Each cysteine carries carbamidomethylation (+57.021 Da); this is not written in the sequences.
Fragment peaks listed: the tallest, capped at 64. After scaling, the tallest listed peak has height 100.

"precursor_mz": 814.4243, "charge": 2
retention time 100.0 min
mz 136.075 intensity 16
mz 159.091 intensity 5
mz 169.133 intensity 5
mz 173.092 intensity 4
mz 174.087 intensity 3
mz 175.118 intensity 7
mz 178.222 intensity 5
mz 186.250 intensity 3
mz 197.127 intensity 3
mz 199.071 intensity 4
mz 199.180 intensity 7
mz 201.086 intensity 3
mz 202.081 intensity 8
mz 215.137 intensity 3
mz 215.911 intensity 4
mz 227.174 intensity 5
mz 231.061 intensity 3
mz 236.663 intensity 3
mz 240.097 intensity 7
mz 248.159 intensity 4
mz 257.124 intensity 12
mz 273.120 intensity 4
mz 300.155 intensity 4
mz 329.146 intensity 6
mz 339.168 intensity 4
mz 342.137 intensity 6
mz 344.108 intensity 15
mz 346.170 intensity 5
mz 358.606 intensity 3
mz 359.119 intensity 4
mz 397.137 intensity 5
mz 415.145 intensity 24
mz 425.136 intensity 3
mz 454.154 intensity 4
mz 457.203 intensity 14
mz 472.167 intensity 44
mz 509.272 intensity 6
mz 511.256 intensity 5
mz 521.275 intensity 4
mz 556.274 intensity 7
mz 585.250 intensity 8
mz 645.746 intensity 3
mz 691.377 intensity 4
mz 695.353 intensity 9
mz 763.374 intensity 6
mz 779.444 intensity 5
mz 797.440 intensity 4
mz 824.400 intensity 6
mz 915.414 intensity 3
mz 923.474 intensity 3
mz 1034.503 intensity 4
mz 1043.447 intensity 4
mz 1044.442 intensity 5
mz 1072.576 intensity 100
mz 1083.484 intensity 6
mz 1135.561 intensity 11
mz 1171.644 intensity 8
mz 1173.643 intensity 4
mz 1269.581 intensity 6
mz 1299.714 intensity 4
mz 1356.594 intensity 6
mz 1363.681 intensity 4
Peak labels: y1 +R = 175.12, y6 = 763.37, y9 +PLV = 1072.58, y10 +V = 1171.64, y11 +Q = 1299.71, b2 +AE = 201.09, b3 +Q = 329.15, b4 +Q = 457.20, b5 +V = 556.27, y2-NH3 = 273.12, a2 = 173.09, W immonium = 159.09
Peptide matches: {"AEQQVPLVLWSSDR": "moderate, 80%"}
Observed mass: 1626.834 Da

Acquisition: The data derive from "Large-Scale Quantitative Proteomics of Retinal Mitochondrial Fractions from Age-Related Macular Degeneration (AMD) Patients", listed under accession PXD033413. Sample origin: Homo sapiens. Sample conditions: material: retinal pigment epithelium, organelle-enriched fraction; clinical group: early AMD (Minnesota Grading System stage 2). enzyme=trypsin. Instrument = Orbitrap Fusion Lumos.